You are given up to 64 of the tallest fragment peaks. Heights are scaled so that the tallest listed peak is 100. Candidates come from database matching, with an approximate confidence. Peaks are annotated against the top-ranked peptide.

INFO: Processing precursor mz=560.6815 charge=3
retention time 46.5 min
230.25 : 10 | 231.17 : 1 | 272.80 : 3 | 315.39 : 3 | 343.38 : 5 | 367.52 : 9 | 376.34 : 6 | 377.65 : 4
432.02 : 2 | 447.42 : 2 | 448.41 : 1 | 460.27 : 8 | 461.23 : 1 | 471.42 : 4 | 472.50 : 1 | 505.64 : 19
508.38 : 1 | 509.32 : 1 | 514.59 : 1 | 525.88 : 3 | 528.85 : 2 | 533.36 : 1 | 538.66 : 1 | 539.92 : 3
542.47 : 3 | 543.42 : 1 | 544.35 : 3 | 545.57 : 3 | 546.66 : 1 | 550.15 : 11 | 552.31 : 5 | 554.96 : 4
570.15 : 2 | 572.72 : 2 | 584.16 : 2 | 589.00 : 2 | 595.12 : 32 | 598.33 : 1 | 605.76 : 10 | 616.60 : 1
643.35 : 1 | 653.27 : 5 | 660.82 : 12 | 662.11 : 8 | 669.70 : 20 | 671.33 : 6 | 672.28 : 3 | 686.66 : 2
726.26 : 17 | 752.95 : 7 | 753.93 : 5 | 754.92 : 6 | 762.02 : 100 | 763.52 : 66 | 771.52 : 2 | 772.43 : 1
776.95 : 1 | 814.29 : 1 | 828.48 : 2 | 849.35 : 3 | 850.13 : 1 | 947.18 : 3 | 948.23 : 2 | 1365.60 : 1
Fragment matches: 376.34 -> y1, 367.52 -> y2^2, 432.02 -> y3^2, 505.64 -> y4^2, 605.76 -> y6^2, 669.70 -> y7^2, 343.38 -> b1, 471.42 -> b2, 542.47 -> b3, 671.33 -> b4, 315.39 -> a1, 660.82 -> y7-H2O^2 or y7-NH3^2, 554.96 -> prec-H2O^3, 472.50 -> b2 M+1, 543.42 -> b3 M+1, 672.28 -> b4 M+1
Interpretation: [TMT6plex]-IQAEFEK[TMT6plex]K[TMT6plex]
Estimated confidence: almost certain
Elemental formula: C69[13C]12H133N14[15N]3O20 | Calculated mass: 1679.0226 Da | Precursor mass error: +0.0 ppm | Backbone bonds with an ion: 7 of 7 | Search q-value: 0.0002 | Protein match: Splicing factor 3A subunit 3 (SF3A3, Q12874) | Location: 213-220 | Taxon: Homo sapiens | Observed mass: 1679.023 Da | Order taken from the database: none

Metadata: The sample comes from Homo sapiens. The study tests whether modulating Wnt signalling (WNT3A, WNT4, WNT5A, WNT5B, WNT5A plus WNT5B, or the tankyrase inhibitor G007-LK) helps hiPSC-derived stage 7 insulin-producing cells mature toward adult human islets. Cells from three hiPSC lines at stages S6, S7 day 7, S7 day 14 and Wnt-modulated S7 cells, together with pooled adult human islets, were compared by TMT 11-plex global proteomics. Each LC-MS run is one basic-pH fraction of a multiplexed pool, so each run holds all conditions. Recorded for this sample: run type: fraction series; material: hiPSC-derived pancreatic endocrine cells and adult pancreatic islets (mixed in TMT pool); extract: basic pH reversed-phase peptide fraction. Proteolysis was carried out with trypsin. Spectra were acquired by CID fragmentation; the instrument was Orbitrap Fusion. MS2 resolution: low (0.5 m/z tolerance).